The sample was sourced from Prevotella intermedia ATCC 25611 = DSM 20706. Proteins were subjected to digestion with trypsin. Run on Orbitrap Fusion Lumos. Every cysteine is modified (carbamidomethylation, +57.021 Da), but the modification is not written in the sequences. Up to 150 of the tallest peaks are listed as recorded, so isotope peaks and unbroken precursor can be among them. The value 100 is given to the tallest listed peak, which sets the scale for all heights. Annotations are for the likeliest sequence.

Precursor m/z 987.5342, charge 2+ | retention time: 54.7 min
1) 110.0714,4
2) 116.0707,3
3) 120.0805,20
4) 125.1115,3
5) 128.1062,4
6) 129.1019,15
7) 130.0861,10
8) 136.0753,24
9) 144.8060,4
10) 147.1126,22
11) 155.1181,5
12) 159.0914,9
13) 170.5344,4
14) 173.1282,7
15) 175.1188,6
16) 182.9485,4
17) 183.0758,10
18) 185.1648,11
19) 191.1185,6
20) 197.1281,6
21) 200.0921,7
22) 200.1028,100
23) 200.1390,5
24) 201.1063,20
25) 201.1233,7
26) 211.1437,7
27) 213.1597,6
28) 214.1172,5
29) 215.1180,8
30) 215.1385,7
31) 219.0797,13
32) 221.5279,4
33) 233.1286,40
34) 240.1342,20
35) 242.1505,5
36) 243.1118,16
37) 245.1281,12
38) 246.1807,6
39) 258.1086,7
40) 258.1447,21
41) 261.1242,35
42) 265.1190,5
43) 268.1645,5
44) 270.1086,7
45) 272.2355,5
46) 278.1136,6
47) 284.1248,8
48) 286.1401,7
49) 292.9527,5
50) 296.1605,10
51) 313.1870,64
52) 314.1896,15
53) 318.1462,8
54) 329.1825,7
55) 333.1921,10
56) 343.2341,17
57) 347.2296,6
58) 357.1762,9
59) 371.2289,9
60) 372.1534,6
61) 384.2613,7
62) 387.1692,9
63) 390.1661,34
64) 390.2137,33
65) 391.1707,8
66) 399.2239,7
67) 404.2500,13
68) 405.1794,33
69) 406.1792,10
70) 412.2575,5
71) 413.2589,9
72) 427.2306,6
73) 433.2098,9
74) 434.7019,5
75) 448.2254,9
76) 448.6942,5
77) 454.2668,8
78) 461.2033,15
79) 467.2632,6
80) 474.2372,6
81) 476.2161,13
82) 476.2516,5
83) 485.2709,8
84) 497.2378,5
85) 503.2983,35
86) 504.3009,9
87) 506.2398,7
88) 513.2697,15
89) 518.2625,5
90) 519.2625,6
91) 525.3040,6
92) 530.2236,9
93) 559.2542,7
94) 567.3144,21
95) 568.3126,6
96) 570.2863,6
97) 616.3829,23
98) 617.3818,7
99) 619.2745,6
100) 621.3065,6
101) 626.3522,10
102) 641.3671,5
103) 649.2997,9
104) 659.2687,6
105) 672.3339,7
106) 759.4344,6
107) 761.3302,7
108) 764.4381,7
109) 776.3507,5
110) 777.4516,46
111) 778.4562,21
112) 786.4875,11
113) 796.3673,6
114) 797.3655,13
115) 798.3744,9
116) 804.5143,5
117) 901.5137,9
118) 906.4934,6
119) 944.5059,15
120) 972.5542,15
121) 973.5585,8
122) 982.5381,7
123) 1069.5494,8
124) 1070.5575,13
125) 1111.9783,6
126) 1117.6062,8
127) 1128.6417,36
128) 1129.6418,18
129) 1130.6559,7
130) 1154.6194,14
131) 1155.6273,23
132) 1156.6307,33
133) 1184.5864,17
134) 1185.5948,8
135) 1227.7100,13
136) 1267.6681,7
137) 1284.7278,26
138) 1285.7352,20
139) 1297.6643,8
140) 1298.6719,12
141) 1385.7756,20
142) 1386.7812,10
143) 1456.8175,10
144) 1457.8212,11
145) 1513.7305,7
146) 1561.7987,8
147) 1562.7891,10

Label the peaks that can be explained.
- 147.11: y1
- 333.19: y2
- 390.21: y3
- 503.30: y4
- 616.38: y5
- 786.49: y7
- 901.51: y8
- 972.55: y9
- 1128.64: y11
- 1227.71: y12
- 1284.73: y13
- 1385.78: y14
- 1456.82: y15
- 201.12: b2
- 258.14: b3
- 371.23: b4
- 518.26: b5
- 129.10: y1-H2O
- 130.09: y1-NH3
- 240.13: b3-H2O
- 454.27: b5-CH4SO
- 525.30: b6-CH4SO
- 626.35: b7-CH4SO
- 672.33: b7-H2O
- 173.13: a2
- 343.23: a4
- 214.12: internal-GVG
- 258.11: internal-ADA
- 286.14: internal-VAD
- 313.19: internal-GVGV
- 318.15: internal-GLM[Oxidation]
- 329.18: internal-ATGV
- 357.18: internal-VADA
- 399.22: internal-DAVI
- 405.18: internal-SGLM[Oxidation]
- 433.21: internal-LM[Oxidation]AT
- 159.09: imm(W)
- 314.19: internal-GVGV M+1
- 406.18: internal-SGLM[Oxidation] M+1
- 504.30: y4 M+1
- 617.38: y5 M+1
- 973.56: y9 M+1
- 1129.64: y11 M+1
- 1285.74: y13 M+1
- 1386.78: y14 M+1
- 1457.82: y15 M+1

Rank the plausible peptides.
{"ISGLM[Oxidation]ATGVGVADAVILGWK": 0.90}

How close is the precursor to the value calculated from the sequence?
m/z (calc) = 987.5401; error = -5.9 ppm.

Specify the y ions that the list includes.
y1, y2, y3, y4, y5, y7, y8, y9, y11, y12, y13, y14 and y15.